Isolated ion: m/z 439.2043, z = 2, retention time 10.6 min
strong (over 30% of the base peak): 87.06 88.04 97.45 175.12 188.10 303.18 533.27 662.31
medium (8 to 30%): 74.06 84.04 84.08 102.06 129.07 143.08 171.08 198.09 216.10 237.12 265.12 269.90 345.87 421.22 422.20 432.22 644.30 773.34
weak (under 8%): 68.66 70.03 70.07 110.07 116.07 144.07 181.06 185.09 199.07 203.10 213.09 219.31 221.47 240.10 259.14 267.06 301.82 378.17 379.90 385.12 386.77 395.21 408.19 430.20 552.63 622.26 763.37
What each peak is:
175.12: y1
533.27: y4
662.31: y5
188.10: a2
303.18: y2
87.06: a1
216.10: b2
84.04: imm. E-H2O
74.06: imm. T
432.22: y3
198.09: b2-H2O
644.30: y5-H2O
102.06: imm. E
199.07: b2-NH3
430.20: p-H2O++
763.37: y6
Peptide call: NTETEQR, probability 0.99
Mods: none
Chemical formula: C33H56N12O16
Theoretical neutral mass: 876.3937 Da
Precursor error: +0.4 ppm
Bonds covered: 6 of 6
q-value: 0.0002
Species: Mus musculus

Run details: Source species: Mus musculus. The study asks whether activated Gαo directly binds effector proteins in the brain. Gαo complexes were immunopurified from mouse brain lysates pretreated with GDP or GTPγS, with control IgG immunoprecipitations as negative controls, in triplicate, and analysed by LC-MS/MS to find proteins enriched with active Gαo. Recorded for this sample: material: whole brain lysate immunoprecipitate; treatment: anti-Gαo IP, GTPγS; dose: 100 µM nucleotide; extract: gel plug in-gel tryptic digest. Protease for the digest: trypsin. Instrument: Q Exactive Plus, HCD.